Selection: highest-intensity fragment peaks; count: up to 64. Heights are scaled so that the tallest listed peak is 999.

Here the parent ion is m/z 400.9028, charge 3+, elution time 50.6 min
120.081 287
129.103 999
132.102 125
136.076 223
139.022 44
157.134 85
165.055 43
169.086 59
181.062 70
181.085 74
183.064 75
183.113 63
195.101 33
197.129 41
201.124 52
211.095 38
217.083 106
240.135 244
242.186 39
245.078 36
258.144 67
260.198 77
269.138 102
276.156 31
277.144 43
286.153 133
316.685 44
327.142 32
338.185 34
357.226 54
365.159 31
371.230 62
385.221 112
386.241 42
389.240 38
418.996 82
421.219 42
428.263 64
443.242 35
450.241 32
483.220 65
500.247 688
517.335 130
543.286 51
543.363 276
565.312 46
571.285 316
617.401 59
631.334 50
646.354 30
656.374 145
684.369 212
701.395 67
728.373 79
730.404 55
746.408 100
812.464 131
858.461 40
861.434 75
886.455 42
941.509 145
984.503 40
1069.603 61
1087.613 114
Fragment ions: 132.102 = y1, 242.186 = y2-H2O, 260.198 = y2, 277.144 = b5-H2O^2, 286.153 = b2, 357.226 = a3, 371.230 = y3-H2O, 385.221 = b3, 386.241 = internal-KEK, 389.240 = y3, 483.220 = b4-NH3, 500.247 = b4, 517.335 = y4, 543.286 = a5, 571.285 = b5, 656.374 = a6, 684.369 = b6, 812.464 = b7, 941.509 = b8, 1069.603 = b9
Best candidate: REVDALKEKI (confidence 99%)
Formula: C52H93N15O17; Theoretical neutral mass: 1199.6874 Da; Share of listed intensity explained: 39%; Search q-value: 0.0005; From protein: Filamin A-interacting protein 1-like (FILIP1L, Q4L180); Residues: 717-726; Protein's organism: Homo sapiens; Observed mass: 1199.687 Da

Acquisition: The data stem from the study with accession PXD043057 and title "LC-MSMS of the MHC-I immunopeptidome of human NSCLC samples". This one is from Homo sapiens. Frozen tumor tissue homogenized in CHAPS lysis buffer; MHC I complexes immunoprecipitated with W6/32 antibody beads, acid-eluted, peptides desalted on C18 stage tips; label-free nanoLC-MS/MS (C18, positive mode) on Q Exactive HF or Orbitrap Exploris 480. The sample: material: lung tumor tissue; clinical group: non-small cell lung carcinoma; extract: MHC class I immunoprecipitation (W6/32), eluted peptides. The peptides were not produced by a protease digestion step.